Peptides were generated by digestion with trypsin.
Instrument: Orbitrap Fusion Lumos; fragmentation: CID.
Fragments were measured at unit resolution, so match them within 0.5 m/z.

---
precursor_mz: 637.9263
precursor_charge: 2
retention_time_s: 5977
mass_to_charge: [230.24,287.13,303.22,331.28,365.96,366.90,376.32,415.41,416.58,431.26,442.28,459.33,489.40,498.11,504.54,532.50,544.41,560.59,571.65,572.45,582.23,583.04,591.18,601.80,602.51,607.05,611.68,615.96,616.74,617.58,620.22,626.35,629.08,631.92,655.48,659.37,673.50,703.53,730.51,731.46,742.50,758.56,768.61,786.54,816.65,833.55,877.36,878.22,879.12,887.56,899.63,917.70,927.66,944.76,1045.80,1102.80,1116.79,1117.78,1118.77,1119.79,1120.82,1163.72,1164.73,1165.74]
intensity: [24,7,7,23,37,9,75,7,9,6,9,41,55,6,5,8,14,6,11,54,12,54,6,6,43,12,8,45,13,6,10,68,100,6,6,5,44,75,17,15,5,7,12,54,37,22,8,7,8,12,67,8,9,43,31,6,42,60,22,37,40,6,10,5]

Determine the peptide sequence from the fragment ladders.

Given a precursor m/z of 637.9263 and a charge of 2+, the neutral mass equals 1273.838 Da.

The y series is read from the C-terminus and starts from water plus a proton (19.018):
y1 376.32: +357.30 = K(+229.16)
y2 489.40: +113.08 = L/I
y3 602.51: +113.11 = L/I
y4 703.53: +101.02 = T
y5 816.65: +113.12 = L/I
y6 944.76: +128.11 = Q
Difference between MH+ and the last y ion: 330.09 = T with the terminal +229.16

Beginning at a proton (1.007), read the b ions from the N-terminus:
b1 331.28: +330.27 = T with the terminal +229.16
b2 459.33: +128.05 = Q
b3 572.45: +113.12 = L/I
b4 673.50: +101.05 = T
b5 786.54: +113.04 = L/I
b6 899.63: +113.09 = L/I
Gap between the last b ion and the whole peptide (MH+, less water): 357.20 = K(+229.16)

The peptide [TMT6plex]-TQLTLIK[TMT6plex] is the match, with a theoretical mass of 1273.838 Da. These steps cannot tell L from I.

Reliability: 0.99
Labelled peaks: y(1) 376.32 | y(2) 489.40 | y(3) 602.51 | y(4) 703.53 | y(5) 816.65 | y(6) 944.76 | b(1) 331.28 | b(2) 459.33 | b(3) 572.45 | b(4) 673.50 | b(5) 786.54 | b(6) 899.63 | y(6)-NH3 927.66 | b(2)-NH3 442.28 | b(4)-H2O 655.48 | b(5)-H2O 768.61 | a(1) 303.22 | a(2) 431.26 | a(3) 544.41 | a(5) 758.56 | precursor-H2O^2 629.08